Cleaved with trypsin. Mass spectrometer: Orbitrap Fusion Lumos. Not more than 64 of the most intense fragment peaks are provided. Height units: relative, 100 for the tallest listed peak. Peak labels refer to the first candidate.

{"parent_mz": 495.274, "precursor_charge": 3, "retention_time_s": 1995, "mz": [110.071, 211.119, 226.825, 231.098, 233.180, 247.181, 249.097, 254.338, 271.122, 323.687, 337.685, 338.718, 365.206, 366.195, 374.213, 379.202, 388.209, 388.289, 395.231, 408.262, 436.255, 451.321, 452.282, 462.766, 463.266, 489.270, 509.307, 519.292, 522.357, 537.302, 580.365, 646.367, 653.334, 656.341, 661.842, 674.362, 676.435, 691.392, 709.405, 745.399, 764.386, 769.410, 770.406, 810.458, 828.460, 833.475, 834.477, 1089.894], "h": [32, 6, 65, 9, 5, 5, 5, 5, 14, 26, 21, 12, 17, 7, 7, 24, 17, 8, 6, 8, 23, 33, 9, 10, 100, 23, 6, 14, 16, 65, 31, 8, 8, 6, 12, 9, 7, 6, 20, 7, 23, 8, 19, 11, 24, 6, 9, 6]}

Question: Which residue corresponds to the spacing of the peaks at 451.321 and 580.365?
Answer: The residue matching the gap of 129.044 is glutamate (E), residue mass 129.043.

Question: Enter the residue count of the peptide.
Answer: A total of 7 residues.

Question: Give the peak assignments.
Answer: y1 = 451.321; y2 = 580.365; y3 = 709.405; y4 = 810.458; b1 = 436.255; b2 = 537.302; b3 = 674.362; b3^2 = 337.685; b4^2 = 388.209; y3-H2O = 691.392; b2-H2O = 519.292; b4-H2O^2 = 379.202; a1 = 408.262; a2 = 509.307; a3 = 646.367; precursor-H2O^3 = 489.270; int. TE = 231.098; immonium H = 110.071

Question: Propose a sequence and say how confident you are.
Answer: (tmtpro)-MTHTEEK(tmtpro) (0.99)

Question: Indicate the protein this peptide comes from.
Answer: HPt domain-containing protein (Bd2662, Q6MJV6), residues 1 to 7.

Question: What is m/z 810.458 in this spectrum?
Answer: The ion y4 accounts for m/z 810.458: the last 4 residues (TEEK), charge 1+.

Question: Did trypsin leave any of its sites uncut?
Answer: No missed sites.

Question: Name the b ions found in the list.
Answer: b1, b2, b3 and b4.